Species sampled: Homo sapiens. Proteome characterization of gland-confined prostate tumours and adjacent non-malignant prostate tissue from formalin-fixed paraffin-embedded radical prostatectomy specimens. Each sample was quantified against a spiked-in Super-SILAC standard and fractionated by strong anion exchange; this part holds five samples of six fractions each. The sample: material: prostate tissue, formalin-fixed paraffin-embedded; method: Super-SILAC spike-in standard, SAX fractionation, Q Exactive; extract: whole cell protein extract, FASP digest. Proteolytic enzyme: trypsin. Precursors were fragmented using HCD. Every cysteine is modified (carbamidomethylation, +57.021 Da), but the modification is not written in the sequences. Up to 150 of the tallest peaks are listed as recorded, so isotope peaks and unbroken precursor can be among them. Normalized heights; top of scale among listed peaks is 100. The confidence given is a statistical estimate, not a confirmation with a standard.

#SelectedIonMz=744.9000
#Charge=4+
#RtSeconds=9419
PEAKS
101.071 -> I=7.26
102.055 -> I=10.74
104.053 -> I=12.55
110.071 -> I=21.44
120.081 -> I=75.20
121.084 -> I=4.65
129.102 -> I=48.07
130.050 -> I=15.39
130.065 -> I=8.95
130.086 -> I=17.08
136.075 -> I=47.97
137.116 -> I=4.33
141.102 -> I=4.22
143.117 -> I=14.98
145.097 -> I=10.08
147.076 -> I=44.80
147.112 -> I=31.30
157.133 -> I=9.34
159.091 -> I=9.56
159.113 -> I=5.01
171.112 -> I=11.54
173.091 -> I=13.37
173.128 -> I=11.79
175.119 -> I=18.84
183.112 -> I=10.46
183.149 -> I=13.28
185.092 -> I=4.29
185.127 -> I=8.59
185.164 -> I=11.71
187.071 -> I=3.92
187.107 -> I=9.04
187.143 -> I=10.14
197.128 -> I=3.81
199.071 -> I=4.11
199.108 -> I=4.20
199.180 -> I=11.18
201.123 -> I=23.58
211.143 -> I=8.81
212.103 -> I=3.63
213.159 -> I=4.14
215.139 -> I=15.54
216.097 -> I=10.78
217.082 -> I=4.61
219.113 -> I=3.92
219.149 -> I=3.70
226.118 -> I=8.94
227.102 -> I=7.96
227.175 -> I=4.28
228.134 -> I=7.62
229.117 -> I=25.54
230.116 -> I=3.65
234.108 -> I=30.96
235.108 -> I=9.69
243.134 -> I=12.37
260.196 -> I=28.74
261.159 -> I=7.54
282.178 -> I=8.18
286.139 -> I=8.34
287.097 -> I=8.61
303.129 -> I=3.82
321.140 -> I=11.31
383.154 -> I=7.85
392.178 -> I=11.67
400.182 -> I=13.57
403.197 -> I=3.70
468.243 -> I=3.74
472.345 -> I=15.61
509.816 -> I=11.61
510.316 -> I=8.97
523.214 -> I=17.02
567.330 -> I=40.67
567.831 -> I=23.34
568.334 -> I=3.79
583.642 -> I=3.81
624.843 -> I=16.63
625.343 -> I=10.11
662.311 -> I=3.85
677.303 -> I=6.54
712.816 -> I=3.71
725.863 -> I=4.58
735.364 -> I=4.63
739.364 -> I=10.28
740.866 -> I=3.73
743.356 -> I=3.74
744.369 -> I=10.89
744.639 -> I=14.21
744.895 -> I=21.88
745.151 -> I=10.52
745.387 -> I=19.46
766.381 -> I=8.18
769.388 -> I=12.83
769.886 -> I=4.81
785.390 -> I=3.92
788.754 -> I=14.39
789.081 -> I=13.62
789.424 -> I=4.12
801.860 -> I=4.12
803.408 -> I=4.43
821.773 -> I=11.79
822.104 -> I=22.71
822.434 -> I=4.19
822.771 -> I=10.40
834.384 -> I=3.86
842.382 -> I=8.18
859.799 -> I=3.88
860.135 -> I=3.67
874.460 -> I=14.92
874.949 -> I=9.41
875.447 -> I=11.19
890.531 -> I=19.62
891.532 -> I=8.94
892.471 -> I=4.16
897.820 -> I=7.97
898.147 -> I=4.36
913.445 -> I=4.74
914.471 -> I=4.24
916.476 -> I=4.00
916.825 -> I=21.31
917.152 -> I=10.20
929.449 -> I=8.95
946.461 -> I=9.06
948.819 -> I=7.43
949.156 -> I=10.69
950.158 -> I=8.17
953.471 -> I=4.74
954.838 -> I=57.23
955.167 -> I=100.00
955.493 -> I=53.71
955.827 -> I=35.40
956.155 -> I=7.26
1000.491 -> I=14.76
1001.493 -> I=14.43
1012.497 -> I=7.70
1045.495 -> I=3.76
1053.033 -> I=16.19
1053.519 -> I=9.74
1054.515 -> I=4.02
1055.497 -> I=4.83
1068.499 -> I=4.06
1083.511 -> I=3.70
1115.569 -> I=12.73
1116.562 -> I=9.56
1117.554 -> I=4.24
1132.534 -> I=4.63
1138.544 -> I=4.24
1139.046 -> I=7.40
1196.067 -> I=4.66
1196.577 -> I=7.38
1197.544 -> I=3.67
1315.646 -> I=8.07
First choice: IDGNLVVRPYTPISSDDDKGFVDLVIK isolated at M+1 [highly likely]
Mods: none | Calculated monoisotopic mass: 2974.5652 Da | Cleavages seen: 15 of 26 | Protein's organism: Homo sapiens | Precursor neutral mass: 2975.571 Da (M+1 peak) | Order taken from the database: V7-T11, P12-I13, S14-D16, G20-D23, L24-V25
Peak annotations: 147.112 y1, 260.196 y2, 472.345 y4, 890.531 y8, 509.816 y9 2+, 567.330 y10 2+, 624.843 y11 2+, 769.388 y14 2+, 874.460 y16 2+, 788.754 y21 3+, 821.773 y22 3+, 954.838 y26 3+, 229.117 b2, 286.139 b3, 400.182 b4, 129.102 y1-H2O, 130.086 y1-NH3, 383.154 b4-NH3, 913.445 b17-NH3 2+, 201.123 a2, 287.097 int(DGN), 120.081 Imm-F, 136.075 Imm-Y, 121.084 Imm-F iso1, 510.316 y9 2+ iso1, 567.831 y10 2+ iso1, 568.334 y10 2+ iso2, 625.343 y11 2+ iso1, 769.886 y14 2+ iso1, 789.081 y21 3+ iso1, 822.104 y22 3+ iso1, 822.434 y22 3+ iso2, 822.771 y22 3+ iso3, 891.532 y8 iso1, 955.167 y26 3+ iso1, 955.493 y26 3+ iso2, 955.827 y26 3+ iso3